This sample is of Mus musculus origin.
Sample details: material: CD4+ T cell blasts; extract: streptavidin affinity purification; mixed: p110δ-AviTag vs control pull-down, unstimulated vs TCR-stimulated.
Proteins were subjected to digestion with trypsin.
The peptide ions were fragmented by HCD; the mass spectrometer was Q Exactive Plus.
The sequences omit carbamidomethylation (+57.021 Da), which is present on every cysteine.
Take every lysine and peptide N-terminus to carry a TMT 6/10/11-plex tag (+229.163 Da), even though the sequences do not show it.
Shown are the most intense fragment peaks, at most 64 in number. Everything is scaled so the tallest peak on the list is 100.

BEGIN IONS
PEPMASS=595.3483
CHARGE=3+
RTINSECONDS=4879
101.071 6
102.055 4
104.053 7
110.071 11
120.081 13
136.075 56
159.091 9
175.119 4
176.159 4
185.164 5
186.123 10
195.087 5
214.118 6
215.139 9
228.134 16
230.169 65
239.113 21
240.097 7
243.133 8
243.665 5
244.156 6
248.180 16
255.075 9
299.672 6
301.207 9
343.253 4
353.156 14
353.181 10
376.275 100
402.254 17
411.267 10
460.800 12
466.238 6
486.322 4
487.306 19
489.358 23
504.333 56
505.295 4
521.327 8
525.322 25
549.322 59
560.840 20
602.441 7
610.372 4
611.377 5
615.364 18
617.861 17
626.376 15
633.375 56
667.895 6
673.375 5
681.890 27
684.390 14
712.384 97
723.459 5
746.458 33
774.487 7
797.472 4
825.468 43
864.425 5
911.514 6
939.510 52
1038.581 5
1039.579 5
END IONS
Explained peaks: 376.28 (y1 +K), 504.33 (y2 +Q), 633.38 (y3 +E), 746.46 (y4 +L), 301.21 (b1 +A), 402.25 (b2 +T), 549.32 (b3 +F), 712.38 (b4 +Y), 825.47 (b5 +L), 939.51 (b6 +N), 1038.58 (b7 +V), 486.32 (y2-18), 487.31 (y2-17), 244.16 (y2-17^2), 615.36 (y3-18), 521.33 (a3), 684.39 (a4), 797.47 (a5), 911.51 (a6), 186.12 (internal NV-28), 214.12 (internal NV), 215.14 (internal LE-28), 228.13 (internal LN), 243.13 (internal LE), 101.07 (imm. Q), 102.06 (imm. E), 120.08 (imm. F), 136.08 (imm. Y), 230.17 (intact tag), 1039.58 (b7 iso1)
Candidates: {"ATFYLNVLEQK": "99%"}
Calculated mass: 1783.0286 Da
Mass error: -3.1 ppm
Explained intensity: 70%
Cleavages seen: 10 of 10
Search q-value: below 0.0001
Protein match: Coatomer subunit gamma-1 (Copg1, Q9QZE5)
Position in protein: 528-538
Protein's organism: Mus musculus
Observed mass: 1783.023 Da
Order not fixed by the main ion series: none